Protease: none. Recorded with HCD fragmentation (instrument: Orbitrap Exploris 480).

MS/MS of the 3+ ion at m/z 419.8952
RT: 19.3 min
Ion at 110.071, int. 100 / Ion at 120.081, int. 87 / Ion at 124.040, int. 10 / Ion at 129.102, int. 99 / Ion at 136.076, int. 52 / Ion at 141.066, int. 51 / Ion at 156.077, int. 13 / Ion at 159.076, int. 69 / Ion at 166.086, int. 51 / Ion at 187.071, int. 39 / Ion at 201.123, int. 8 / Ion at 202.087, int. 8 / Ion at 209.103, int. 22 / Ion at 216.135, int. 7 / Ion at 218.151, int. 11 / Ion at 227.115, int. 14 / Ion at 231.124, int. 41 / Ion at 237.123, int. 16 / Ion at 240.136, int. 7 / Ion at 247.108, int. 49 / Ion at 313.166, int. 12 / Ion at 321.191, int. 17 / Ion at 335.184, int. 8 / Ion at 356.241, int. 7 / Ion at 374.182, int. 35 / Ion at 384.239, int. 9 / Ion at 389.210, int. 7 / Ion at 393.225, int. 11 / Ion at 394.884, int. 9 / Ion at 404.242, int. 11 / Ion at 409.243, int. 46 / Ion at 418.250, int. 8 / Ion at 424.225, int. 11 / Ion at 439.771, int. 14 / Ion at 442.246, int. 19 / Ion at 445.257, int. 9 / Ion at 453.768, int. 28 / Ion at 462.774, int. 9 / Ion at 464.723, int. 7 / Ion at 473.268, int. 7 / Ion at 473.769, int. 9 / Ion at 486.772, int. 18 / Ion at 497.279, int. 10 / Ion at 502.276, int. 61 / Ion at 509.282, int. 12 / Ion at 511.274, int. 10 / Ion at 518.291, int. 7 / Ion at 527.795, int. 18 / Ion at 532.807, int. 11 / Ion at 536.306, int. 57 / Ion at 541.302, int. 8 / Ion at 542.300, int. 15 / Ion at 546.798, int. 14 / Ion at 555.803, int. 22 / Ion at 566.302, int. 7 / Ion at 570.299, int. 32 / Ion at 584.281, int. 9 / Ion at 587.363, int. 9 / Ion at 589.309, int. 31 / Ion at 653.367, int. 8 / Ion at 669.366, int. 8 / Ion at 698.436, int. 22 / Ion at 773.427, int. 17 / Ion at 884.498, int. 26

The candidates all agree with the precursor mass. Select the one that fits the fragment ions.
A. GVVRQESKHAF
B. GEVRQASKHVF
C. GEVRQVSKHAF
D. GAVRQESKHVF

Selected: C, GEVRQVSKHAF. The number of matched b and y ions is 10 for A, 7 for B, 14 for C and 3 for D.

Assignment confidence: near certain
Annotation: 110.071 (imm(H)) | 120.081 (imm(F)) | 159.076 (a2) | 166.086 (y1) | 187.071 (b2) | 209.103 (internal-HA) | 216.135 (internal-SK) | 237.123 (y2) | 335.184 (b6++) | 374.182 (y3) | 424.225 (b4-H2O) | 486.772 (y8++) | 502.276 (y4) | 511.274 (b9++) | 527.795 (y9-NH3++) | 536.306 (y9++) | 542.300 (a5) | 546.798 (b10++) | 570.299 (b5) | 589.309 (y5) | 669.366 (b6) | 884.498 (b8)